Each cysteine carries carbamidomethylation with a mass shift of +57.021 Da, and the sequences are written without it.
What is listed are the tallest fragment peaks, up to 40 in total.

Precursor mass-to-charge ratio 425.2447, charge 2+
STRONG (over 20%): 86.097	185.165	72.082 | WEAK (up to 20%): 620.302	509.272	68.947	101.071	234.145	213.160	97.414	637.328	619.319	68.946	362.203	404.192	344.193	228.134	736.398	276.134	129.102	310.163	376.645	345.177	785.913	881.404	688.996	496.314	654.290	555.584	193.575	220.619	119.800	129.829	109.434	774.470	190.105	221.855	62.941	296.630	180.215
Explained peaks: [(234.145, "y2+"), (362.203, "y3+"), (509.272, "y4+"), (637.328, "y5+"), (736.398, "y6+"), (213.160, "b2+"), (129.102, "y1-H2O+"), (344.193, "y3-H2O+"), (345.177, "y3-NH3+"), (619.319, "y5-H2O+"), (620.302, "y5-NH3+"), (310.163, "y5-H2O++"), (185.165, "a2+"), (228.134, "VQ internal"), (276.134, "QF internal"), (404.192, "QFQ internal"), (72.082, "imm V"), (86.097, "imm L/I"), (101.071, "imm Q")]
Rank 1: IVQFQSK
Certainty: probable
Modified residues: none; Calculated mass: 848.4756 Da; Share of listed intensity explained: 79%; Bonds covered: 5 of 6; Neutral mass: 848.475 Da; Residues whose order the peaks leave open: S6-K7

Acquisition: The sample was obtained from Glycine max. The sample: material: seed (soy ingredient); extract: Tris-HCl urea DTT PVPP buffer, tryptic digest. Peptides were produced with trypsin as the protease. Note that the data were acquired on Q Exactive with HCD fragmentation.